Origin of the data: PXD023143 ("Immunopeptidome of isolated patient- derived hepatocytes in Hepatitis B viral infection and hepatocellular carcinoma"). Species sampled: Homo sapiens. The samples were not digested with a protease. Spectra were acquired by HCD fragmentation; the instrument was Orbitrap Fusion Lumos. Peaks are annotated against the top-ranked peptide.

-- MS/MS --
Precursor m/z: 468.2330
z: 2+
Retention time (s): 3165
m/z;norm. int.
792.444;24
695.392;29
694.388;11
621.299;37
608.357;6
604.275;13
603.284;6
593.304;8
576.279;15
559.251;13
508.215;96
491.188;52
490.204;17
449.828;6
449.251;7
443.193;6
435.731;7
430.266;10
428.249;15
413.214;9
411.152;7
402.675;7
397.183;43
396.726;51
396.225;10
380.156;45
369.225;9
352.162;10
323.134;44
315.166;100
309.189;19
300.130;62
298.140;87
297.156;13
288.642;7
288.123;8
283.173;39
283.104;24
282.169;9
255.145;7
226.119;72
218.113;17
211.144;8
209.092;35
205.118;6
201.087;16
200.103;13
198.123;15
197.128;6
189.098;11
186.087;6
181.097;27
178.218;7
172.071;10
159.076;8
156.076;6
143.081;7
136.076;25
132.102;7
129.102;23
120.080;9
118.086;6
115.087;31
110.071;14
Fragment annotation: y2 +QA at 218.113; y3 +P at 315.166; y4 +I at 428.249; b2 +[-17.0265]-QP at 209.092; b3 +N at 323.134; b4 +G at 380.156; b5 +Q at 508.215; b6 +I at 621.299; y2-H2O at 200.103; y2-NH3 at 201.087; y3-H2O at 297.156; y3-NH3 at 298.140; b5-H2O at 490.204; b5-NH3 at 491.188; b6-H2O at 603.284; b6-NH3 at 604.275; a2 at 181.097; a4 at 352.162; a6 at 593.304; NG internal at 172.071; GQ internal at 186.087; PQ-CO internal at 198.123; IP internal at 211.144; PQ internal at 226.119; NGQ internal at 300.130; GQIP internal at 396.225; PNGQ internal at 397.183; NGQI internal at 413.214
Possible identities:
  [-17.0265]-QPNGQIPQA - 99%
Formula: C40H62N12O14
Calculated mass: 934.4508 Da
Precursor mass error: +0.6 ppm
Backbone bonds with an ion: 6 of 8
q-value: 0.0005
Protein: Amyloid beta A4 precursor protein-binding family B member 1-interacting protein (APBB1IP, Q7Z5R6)
Residues: 464-472
Protein's organism: Homo sapiens
Measured neutral mass: 934.451 Da